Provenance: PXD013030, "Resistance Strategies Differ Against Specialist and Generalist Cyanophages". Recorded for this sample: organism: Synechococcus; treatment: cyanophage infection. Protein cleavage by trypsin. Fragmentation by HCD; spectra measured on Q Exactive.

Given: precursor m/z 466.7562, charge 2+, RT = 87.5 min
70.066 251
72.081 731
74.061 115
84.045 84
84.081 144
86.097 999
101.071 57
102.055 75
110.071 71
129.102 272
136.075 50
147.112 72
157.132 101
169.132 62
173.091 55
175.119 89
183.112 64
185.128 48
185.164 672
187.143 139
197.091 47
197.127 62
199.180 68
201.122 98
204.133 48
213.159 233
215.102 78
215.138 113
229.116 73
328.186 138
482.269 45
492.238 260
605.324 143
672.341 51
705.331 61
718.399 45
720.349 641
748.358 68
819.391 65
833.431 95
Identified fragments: y1 +K 147.112, y2 +G 204.133, y6 492.238, y7 +L 605.324, y8 +D 720.349, y9 +L 833.431, b2 +VL 213.159, b3 +D 328.186, y1-H2O 129.102, a2 185.164, internal-LD-CO 201.122, internal-LD 229.116, V immonium 72.081, K-NH3 immonium 84.081, L/I immonium 86.097
Ranking:
1) VLDLGSGSGK: 0.99
Chemical formula: C39H69N11O15
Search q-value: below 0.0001
Order not shown by the fragments: G5-S8